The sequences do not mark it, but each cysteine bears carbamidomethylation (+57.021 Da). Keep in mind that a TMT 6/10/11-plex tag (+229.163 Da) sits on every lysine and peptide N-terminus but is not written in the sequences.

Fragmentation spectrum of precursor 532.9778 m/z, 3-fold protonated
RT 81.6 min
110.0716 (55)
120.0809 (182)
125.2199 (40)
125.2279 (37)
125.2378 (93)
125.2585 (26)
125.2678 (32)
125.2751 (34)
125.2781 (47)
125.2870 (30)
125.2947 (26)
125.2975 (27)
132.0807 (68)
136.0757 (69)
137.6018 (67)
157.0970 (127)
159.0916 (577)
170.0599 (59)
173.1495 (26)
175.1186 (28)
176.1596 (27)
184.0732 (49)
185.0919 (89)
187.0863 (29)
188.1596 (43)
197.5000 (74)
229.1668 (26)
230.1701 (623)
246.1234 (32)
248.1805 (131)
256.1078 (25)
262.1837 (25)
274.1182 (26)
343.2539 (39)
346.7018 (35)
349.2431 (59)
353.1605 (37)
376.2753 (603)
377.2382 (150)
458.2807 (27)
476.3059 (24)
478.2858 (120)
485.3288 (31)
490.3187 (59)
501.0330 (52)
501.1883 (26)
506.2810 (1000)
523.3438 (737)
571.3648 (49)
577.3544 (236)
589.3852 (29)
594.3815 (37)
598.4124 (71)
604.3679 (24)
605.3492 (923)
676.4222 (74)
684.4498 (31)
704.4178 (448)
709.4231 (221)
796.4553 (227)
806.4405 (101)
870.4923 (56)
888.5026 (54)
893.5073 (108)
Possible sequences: {"FEVVPSWFK": 0.99}
Modified residues: only the fixed ones
Molecular formula: C74[13C]8H119N13[15N]2O17
Share of listed intensity explained: 79%
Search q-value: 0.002
Source protein: Acetylserotonin O-methyltransferase-like (ASMTL, A0A8C5CV78)
Residues: 45-53
Neutral mass: 1595.912 Da
Interpreted peaks:
* 376.28 = y1
* 523.34 = y2
* 709.42 = y3
* 796.46 = y4
* 893.51 = y5
* 377.24 = b1
* 506.28 = b2
* 605.35 = b3
* 704.42 = b4
* 888.50 = b6
* 346.70 = y3-NH3^2
* 870.49 = b6-H2O
* 349.24 = a1
* 478.29 = a2
* 577.35 = a3
* 676.42 = a4
* 157.10 = PS-CO internal
* 185.09 = PS internal
* 246.12 = SW-CO internal
* 256.11 = SW-H2O internal
* 274.12 = SW internal
* 120.08 = imm F
* 159.09 = imm W
* 230.17 = intact tag

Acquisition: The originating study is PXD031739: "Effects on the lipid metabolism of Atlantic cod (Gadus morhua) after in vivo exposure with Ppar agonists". Sample source (organism): Gadus morhua. Recorded for this sample: material: liver. The protein sample was treated with trypsin for digestion. Peptides were fragmented with HCD and the spectra were recorded on Q Exactive.